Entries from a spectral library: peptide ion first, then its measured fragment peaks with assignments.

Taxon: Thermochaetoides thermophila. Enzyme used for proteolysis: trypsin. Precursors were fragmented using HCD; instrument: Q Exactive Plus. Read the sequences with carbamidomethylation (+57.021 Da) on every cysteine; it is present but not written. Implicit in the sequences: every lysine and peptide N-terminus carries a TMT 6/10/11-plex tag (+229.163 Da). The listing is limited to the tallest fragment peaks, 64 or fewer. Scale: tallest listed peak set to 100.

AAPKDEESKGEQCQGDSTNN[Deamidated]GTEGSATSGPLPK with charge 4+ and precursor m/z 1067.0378
155.0808 4 int(GP)
173.4632 19
173.4726 16
183.1487 5
230.1703 15 tag ion
268.1647 4 int(GPL)
301.2070 5 b1
372.2444 5 b2
376.2755 9 y1
471.2941 10 b5^2
473.3283 100 y2
586.4123 5 y3
683.4645 27 y4
740.4878 28 y5
801.4091 5
806.7472 19 b16^3
808.4882 4
827.5194 19 y6
836.0889 6
860.1089 5
895.7661 5
902.1131 6
907.4556 7 b19^3
907.7893 15 b19^3 13C
915.5172 5 b11^2
916.0169 7 b11^2 13C
928.5697 18 y7
930.4628 5
940.1218 9
945.7923 28 b20^3
964.7991 5 b21^3
965.0391 4
978.4720 5
979.5433 8 b12^2
985.5115 5
992.4778 7
999.1532 4
999.5992 8 y8
1035.4933 7
1041.5020 6 b23^3
1049.5071 4
1054.8347 4
1060.0527 5
1060.8402 8
1061.4984 4
1063.0383 5
1077.8333 4
1083.5112 5
1089.5142 4 b25^3
1107.5214 8
1113.2032 5 b26^3
1123.5836 4 b14^2
1124.0897 8 b14^2 13C
1129.5428 4
1132.2102 5
1141.2059 7
1143.6553 6 y10
1209.6101 16 b16^2
1281.6359 7
1359.6931 4
1360.6730 8 b19^2
1367.2001 5
1409.6852 4 b20-NH3^2
1418.1843 8 b20^2
Confidence: good